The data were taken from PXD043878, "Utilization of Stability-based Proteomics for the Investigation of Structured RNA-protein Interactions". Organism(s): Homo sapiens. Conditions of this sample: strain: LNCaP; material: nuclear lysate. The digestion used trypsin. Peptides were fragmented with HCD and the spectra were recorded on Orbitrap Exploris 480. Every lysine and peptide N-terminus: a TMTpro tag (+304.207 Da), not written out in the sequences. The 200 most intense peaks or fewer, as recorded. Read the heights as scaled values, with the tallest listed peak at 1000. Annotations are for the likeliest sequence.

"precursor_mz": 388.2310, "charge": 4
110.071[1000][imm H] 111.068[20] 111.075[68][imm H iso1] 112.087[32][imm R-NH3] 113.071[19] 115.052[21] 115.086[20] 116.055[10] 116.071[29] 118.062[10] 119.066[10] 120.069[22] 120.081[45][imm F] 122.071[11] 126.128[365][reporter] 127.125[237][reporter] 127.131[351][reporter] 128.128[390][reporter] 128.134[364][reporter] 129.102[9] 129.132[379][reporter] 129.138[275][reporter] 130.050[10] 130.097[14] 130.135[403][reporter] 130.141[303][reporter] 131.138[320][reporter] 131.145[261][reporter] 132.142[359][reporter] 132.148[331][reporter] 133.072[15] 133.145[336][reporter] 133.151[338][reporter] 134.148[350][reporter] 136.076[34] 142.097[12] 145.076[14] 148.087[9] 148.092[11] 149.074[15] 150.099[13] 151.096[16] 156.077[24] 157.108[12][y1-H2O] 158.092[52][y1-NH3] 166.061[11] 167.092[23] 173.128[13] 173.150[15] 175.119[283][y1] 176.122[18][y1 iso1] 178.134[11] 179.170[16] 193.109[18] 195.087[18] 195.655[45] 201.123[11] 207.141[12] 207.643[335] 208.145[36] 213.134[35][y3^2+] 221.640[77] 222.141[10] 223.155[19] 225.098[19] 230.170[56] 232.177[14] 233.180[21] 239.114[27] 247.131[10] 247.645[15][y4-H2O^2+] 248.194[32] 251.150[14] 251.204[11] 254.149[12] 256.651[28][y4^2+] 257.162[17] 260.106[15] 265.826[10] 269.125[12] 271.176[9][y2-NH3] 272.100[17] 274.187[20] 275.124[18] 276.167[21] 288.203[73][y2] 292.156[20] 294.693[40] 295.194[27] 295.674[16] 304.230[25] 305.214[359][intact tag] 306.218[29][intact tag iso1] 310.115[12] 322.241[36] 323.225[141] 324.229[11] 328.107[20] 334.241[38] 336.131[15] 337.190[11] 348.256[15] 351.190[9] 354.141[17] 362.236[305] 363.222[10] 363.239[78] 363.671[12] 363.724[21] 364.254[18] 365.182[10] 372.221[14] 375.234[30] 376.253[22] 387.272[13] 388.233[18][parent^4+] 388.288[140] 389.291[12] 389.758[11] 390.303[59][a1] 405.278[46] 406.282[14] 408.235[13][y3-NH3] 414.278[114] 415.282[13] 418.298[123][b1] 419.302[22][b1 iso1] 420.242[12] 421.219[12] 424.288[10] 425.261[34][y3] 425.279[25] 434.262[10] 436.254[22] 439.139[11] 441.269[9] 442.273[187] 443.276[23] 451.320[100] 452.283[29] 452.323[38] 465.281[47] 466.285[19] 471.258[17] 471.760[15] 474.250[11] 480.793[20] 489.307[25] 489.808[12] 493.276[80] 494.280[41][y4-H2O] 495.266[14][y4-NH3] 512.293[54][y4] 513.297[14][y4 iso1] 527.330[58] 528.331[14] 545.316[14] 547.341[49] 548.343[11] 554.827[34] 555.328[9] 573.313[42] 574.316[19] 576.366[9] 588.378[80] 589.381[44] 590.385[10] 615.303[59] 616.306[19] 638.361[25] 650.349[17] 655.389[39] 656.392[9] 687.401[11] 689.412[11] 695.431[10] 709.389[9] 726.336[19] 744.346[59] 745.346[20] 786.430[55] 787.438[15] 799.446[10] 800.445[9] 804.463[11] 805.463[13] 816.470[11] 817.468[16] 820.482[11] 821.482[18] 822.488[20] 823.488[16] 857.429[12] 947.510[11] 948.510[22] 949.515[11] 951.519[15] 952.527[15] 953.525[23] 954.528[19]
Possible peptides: {"LTFASTLSHLR": "99%"}
Theoretical neutral mass: 1548.8949 Da; Error: +0.0 ppm; Backbone bonds with an ion: 5 of 10; Protein match: DNA-directed RNA polymerase II subunit RPB2 (POLR2B, P30876); Protein positions: 473-483; Organism: Homo sapiens; Residues whose order the peaks leave open: T2-L7